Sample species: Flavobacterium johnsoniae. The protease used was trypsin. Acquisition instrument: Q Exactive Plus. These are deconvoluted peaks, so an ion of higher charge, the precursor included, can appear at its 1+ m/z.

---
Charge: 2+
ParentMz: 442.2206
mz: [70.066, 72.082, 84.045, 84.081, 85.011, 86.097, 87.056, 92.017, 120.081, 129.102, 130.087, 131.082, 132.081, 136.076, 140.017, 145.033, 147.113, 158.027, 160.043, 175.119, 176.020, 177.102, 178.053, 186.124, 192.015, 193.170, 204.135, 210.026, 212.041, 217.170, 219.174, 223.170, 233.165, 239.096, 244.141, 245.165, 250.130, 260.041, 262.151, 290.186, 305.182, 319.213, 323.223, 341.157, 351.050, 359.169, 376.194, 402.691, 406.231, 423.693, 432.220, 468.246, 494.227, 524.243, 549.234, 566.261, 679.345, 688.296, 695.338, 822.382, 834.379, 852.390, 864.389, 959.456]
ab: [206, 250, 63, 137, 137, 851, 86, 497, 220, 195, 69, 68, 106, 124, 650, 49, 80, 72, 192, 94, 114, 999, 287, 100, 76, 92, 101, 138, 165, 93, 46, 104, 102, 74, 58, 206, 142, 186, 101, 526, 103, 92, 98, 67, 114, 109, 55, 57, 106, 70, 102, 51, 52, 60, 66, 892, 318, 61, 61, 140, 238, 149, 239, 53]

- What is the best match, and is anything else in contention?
  GFINM[Oxidation]GTK (prob. 98%)

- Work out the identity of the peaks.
  147.113 y1 +K, 305.182 y3 +GT, 566.261 y5 +NM[Oxidation], 679.345 y6 +I, 432.220 b4, 129.102 y1-H2O, 130.087 y1-NH3, 549.234 y5-NH3, 177.102 a2, 290.186 a3, 84.081 immonium K-NH3, 86.097 immonium L/I, 87.056 immonium N, 120.081 immonium F